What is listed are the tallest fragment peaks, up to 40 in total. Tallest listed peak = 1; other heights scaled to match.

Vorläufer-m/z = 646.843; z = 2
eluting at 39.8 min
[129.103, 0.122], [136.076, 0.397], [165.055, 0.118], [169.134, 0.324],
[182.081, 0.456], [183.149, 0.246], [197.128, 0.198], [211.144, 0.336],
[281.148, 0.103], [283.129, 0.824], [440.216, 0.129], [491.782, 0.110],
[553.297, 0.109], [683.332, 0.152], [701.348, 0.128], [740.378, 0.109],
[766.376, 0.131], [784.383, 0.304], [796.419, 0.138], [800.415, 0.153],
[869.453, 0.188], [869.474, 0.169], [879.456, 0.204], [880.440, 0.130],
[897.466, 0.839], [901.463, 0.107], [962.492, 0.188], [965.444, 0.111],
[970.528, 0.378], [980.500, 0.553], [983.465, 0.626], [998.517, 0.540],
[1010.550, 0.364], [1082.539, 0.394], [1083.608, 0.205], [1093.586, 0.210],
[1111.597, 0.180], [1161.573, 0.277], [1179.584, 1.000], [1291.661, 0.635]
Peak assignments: y1 = 182.081 | y2 = 283.129 | y6 = 740.378 | y8 = 983.465 | y9 = 1082.539 | y10 = 1179.584 | b2 = 211.144 | b5 = 553.297 | b7 = 796.419 | b8 = 897.466 | b9 = 1010.550 | b10 = 1111.597 | y10-H2O = 1161.573 | b8-H2O = 879.456 | b8-NH3 = 880.440 | b10-H2O = 1093.586 | a2 = 183.149 | a8 = 869.474 | a10 = 1083.608 | int. PV-CO = 169.134 | int. PV = 197.128 | int. PVNE = 440.216 | int. PVNEKD = 683.332 | immonium Y = 136.076
Best hit: IPVNEKDTLTY
Confidence: almost certain
Lower-ranked matches: nothing close
Calculated mass: 1291.6660 Da; Backbone bonds with an ion: 8 of 10; Source protein: Histone deacetylase complex subunit SAP30 (SAP30, O75446); Location: 189-199; Organism: Homo sapiens; Neutral mass: 1291.671 Da; Residues the ladder does not order: N4-E5, K6-D7

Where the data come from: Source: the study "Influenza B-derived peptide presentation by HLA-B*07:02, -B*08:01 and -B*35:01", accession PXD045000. The sample was sourced from Homo sapiens. Enzyme: none (no digestion step). Spectra were acquired on Q Exactive.